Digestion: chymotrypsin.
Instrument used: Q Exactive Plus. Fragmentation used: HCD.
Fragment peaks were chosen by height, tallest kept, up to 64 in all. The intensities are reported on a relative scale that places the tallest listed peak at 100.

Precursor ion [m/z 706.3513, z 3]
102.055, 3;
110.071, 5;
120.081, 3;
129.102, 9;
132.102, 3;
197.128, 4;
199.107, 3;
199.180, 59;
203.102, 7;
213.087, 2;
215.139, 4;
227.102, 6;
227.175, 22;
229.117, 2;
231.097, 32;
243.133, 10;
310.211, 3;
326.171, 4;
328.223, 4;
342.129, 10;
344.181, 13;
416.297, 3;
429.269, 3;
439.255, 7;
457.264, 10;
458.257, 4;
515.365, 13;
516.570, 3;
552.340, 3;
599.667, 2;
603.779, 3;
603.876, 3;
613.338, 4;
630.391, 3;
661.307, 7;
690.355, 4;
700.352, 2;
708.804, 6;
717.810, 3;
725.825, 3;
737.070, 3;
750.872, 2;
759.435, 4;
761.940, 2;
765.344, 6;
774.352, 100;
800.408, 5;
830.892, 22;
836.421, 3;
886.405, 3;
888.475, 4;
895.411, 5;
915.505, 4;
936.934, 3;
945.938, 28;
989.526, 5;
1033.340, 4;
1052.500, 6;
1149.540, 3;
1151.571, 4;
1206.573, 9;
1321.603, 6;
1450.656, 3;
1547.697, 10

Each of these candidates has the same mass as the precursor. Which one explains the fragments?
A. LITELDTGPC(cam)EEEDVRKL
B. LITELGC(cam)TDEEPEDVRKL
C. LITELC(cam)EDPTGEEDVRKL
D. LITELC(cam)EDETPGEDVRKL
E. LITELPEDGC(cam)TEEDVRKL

E = LITELPEDGC(cam)TEEDVRKL. The number of matched b and y ions is 14 for A, 13 for B, 14 for C, 13 for D and 20 for E.

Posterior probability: 99%
Peaks accounted for: 132.102 (y(1) +L), 416.297 (y(3) +RK), 515.365 (y(4) +V), 630.391 (y(5) +D), 759.435 (y(6) +E), 888.475 (y(7) +E), 989.526 (y(8) +T), 1206.573 (y(10) +GC(cam)), 1321.603 (y(11) +D), 661.307 (y(11)++), 1450.656 (y(12) +E), 725.825 (y(12)++), 1547.697 (y(13) +P), 774.352 (y(13)++), 830.892 (y(14)++ +L), 895.411 (y(15)++ +E), 945.938 (y(16)++ +T), 227.175 (b(2) +LI), 328.223 (b(3) +T), 457.264 (b(4) +E), 765.344 (y(13)-H2O++), 886.405 (y(15)-H2O++), 936.934 (y(16)-H2O++), 310.211 (b(3)-H2O), 439.255 (b(4)-H2O), 552.340 (b(5)-H2O), 199.180 (a(2)), 429.269 (a(4)), 700.352 (p-H2O+++), 197.128 (internal-IT-H2O), 199.107 (internal-PE-CO), 203.102 (internal-TE-CO), 213.087 (internal-TE-H2O), 215.139 (internal-IT), 227.102 (internal-PE), 231.097 (internal-TE), 243.133 (internal-EL), 326.171 (internal-ITE-H2O), 342.129 (internal-PED), 344.181 (internal-ITE), 102.055 (imm(E))